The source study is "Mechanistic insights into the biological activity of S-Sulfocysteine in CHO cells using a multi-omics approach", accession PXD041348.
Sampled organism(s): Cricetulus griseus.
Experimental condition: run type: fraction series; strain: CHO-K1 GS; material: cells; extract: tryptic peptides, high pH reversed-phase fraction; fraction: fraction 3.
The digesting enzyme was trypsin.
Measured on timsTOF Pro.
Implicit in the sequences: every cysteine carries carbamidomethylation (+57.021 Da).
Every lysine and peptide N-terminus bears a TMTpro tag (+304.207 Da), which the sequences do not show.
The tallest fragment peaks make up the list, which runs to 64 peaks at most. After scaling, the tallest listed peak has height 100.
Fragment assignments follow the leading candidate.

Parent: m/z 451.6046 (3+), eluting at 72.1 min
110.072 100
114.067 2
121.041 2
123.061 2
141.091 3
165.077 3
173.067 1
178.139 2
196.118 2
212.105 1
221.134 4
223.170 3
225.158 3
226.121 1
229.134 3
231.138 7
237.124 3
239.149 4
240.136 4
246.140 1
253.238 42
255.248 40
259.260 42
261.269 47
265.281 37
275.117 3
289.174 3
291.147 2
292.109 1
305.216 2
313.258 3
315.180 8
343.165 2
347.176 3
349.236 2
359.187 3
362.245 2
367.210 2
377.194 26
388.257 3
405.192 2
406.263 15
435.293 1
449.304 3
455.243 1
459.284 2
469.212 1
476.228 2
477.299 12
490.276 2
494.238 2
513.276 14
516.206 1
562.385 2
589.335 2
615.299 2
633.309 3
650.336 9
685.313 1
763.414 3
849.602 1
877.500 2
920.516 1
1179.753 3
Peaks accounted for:
| m/z | ion |
|---|---|
| 513.276 | y5 |
| 650.336 | y6 |
| 763.414 | y7 |
| 406.263 | b1 |
| 477.299 | b2 |
| 229.134 | y2-NH3 |
| 633.309 | y6-NH3 |
| 459.284 | b2-H2O |
| 449.304 | a2 |
| 562.385 | a3 |
| 110.072 | H immonium |
| 305.216 | tag ion |
Candidates, best first: {"TALIHD(-18.01)GLAR": "highly likely, 90%"}
Mods: dehydration on D6; Molecular formula: C54[13C]7H102N16[15N]2O16; Monoisotopic mass: 1351.7897 Da; Precursor error: +1.7 ppm; Bond coverage: 5 of 9; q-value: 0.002; Order taken from the database: D6-R10